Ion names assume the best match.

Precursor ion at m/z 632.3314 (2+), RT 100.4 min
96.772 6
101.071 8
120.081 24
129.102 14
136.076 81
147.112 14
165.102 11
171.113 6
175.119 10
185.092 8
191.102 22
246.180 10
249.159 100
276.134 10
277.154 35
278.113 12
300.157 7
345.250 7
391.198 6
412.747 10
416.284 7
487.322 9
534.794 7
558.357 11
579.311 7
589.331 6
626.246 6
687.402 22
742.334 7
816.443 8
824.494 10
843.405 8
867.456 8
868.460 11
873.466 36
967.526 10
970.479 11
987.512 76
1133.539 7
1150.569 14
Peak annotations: 147.112 -> y1 +K | 246.180 -> y2 +V | 345.250 -> y3 +V | 416.284 -> y4 +A | 487.322 -> y5 +A | 558.357 -> y6 +A | 687.402 -> y7 +E | 816.443 -> y8 +E | 873.466 -> y9 +G | 987.512 -> y10 +N | 1150.569 -> y11 +Y | 277.154 -> b2 +IY | 391.198 -> b3 +N | 129.102 -> y1-H2O | 970.479 -> y10-NH3 | 1133.539 -> y11-NH3 | 249.159 -> a2 | 171.113 -> int AV | 278.113 -> int YN | 136.076 -> immonium Y
Proposed sequence: IYNGEEAAAVVK [almost certain, 99%]
Elemental formula: C56H90N14O19
Calculated monoisotopic mass: 1262.6507 Da
Cleavages seen: 11 of 11
Measured neutral mass: 1262.648 Da
Order not shown by the fragments: none

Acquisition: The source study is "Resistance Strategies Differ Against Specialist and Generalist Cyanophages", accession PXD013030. Enzyme: trypsin. Instrument and fragmentation method: Q Exactive, HCD.